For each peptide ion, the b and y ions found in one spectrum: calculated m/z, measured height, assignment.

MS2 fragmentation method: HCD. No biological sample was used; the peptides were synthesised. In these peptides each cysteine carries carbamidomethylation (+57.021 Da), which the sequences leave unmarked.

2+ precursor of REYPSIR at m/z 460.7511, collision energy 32
{175.1190, 100} y1+
{273.6372, 5} b4++
{286.1510, 19} b2+
{288.2030, 5} y2+
{449.2143, 20} b3+
{472.2878, 21} y4+
{633.2991, 51} b5+
{635.3511, 37} y5+
{746.3832, 37} b6+
{764.3937, 34} y6+

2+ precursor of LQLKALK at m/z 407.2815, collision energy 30
{147.1128, 79} y1+
{242.1499, 55} b2+
{331.2340, 29} y3+
{459.3289, 18} y4+
{554.3661, 19} b5+
{572.4130, 100} y5+
{700.4716, 37} y6+

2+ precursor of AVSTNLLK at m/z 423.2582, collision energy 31
{147.1128, 5} y1+
{171.1128, 23} b2+
{258.1448, 1} b3+
{260.1969, 10} y2+
{373.2809, 5} y3+
{487.3239, 6} y4+
{588.3715, 8} y5+
{675.4036, 100} y6+
{774.4720, 4} y7+

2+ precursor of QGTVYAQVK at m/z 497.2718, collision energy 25
{147.1128, 10} y1+
{186.0873, 8} b2+
{246.1812, 9} y2+
{287.1350, 5} b3+
{304.6738, 2} y5++
{354.2080, 6} y6++
{374.2398, 7} y3+
{386.2034, 2} b4+
{404.7318, 2} y7++
{445.2769, 47} y4+
{549.2667, 1} b5+
{608.3402, 100} y5+
{620.3038, 1} b6+
{707.4086, 16} y6+
{748.3624, 1} b7+
{808.4564, 14} y7+
{847.4308, 1} b8+
{865.4778, 9} y8+